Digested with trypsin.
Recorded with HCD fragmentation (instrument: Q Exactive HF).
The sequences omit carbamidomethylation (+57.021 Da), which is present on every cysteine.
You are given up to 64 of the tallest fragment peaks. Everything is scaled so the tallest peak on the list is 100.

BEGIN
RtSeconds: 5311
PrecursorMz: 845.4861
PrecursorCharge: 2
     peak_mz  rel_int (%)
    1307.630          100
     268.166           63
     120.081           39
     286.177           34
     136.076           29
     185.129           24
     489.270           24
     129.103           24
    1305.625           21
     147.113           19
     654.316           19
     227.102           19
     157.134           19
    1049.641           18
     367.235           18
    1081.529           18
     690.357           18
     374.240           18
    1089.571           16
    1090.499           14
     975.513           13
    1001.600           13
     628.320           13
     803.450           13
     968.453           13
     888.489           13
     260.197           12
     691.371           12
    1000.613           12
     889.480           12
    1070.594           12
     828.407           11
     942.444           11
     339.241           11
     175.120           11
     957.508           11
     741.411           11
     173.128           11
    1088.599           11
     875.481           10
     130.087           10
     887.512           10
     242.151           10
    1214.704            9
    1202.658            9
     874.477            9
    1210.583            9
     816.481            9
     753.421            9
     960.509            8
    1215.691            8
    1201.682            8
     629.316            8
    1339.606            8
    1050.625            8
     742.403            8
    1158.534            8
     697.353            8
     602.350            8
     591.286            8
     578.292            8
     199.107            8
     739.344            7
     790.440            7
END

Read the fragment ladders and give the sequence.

The neutral mass of the precursor (m/z 845.4861, 2+) is 1688.958 Da.

From the C-terminus, the y series, with water plus one proton (19.018) as its origin:
y1 147.113: +128.095 = K
y2 260.197: +113.084 = L/I
y3 374.240: +114.043 = N
y4 489.270: +115.030 = a gap consistent with D
y5 602.350: +113.080 = L/I
y7 816.481: +214.131 = tentatively L/I + T, order unknown
y8 887.512: +71.031 = A
y9 1000.613: +113.101 = L/I
y11 1214.704: +214.091 = tentatively D + V, order unknown
What is left from the last y ion to MH+: 475.26 = residues left unassigned

Beginning at a proton (1.007), read the b ions from the N-terminus:
b2 185.129: +184.122 = tentatively A + L/I, order unknown
b3 242.151: +57.022 = G
b(n) 591.286: +349.135 = tentatively W + Y, order unknown
b(n) 690.357: +99.071 = V
b(n) 803.450: +113.093 = L/I
b(n) 874.477: +71.027 = A
b(n) 975.513: +101.036 = T
b(n) 1088.599: +113.086 = L/I
b(n) 1201.682: +113.083 = L/I

The complement of y 1214.704 lies 234.12 from b 242.151: tentatively A + Y, or F + S, or H + P, order unknown
The complement of y 1214.704 lies 115.02 from b 591.286: D

Together the steps give {184.122}G{234.12}DVLATLL{115.030}NLK, with each open stretch written as its mass. L is written for L/I.

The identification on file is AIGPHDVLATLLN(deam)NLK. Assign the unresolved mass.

184.122 Da is AI, whose residues add up to 184.121.
234.12 Da is PH, whose residues add up to 234.112.
115.030 Da is N(deam), whose residues add up to 115.027.
Whole peptide: calculated 1688.946 Da, measured 1688.958.

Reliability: fairly high
Competing matches: AIGPHDVLATLLNN(deam)LK, very low
Peak annotations under the best match: 129.103 is y1-H2O | 130.087 is y1-NH3 | 147.113 is y1 | 157.134 is a2 | 185.129 is b2 | 242.151 is b3 | 260.197 is y2 | 268.166 is int IGP | 286.177 is int LAT | 374.240 is y3 | 489.270 is y4 | 591.286 is b6 | 602.350 is y5 | 690.357 is b7 | 753.421 is y14²⁺ | 803.450 is b8 | 816.481 is y7 | 874.477 is b9 | 875.481 is b9 13C | 887.512 is y8 | 957.508 is b10-H2O | 975.513 is b10 | 1000.613 is y9 | 1070.594 is b11-H2O | 1088.599 is b11 | 1201.682 is b12 | 1214.704 is y11